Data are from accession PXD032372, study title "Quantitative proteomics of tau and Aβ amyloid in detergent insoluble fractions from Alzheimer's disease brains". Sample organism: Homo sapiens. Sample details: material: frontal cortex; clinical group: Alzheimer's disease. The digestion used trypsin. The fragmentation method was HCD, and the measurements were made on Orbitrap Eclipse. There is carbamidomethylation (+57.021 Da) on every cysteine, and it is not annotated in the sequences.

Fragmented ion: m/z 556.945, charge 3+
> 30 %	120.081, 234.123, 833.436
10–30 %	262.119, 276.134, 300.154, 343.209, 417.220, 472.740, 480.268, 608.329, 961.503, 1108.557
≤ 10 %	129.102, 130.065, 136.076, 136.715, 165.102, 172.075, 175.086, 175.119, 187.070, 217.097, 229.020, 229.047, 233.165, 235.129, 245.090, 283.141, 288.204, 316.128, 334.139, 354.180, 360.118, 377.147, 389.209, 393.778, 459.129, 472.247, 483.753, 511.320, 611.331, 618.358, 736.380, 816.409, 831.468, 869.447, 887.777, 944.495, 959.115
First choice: NFDALFQPQQHPAR
P(correct): 99%
Modified residues: none
Formula: C75H109N23O21
Monoisotopic mass: 1667.8168 Da
Explained intensity: 73%
Backbone bonds with an ion: 11 of 13
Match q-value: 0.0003
Organism: Homo sapiens
Cleavage: one end was not made by the enzyme
Order not shown by the fragments: N1-F2, P12-A13
Identified fragments:
120.081,Imm-F
175.119,y1
187.070,internal DA
234.123,a2
245.090,b2-NH3
262.119,b2
276.134,internal FQ
300.154,internal DAL
334.139,internal FDA
343.209,y3
354.180,internal QPQ
360.118,b3-NH3
377.147,b3
417.220,y7^2+
472.740,y8-NH3^2+
480.268,y4
608.329,y5
611.331,y10^2+
736.380,y6
816.409,y7-NH3
833.436,y7
961.503,y8
1108.557,y9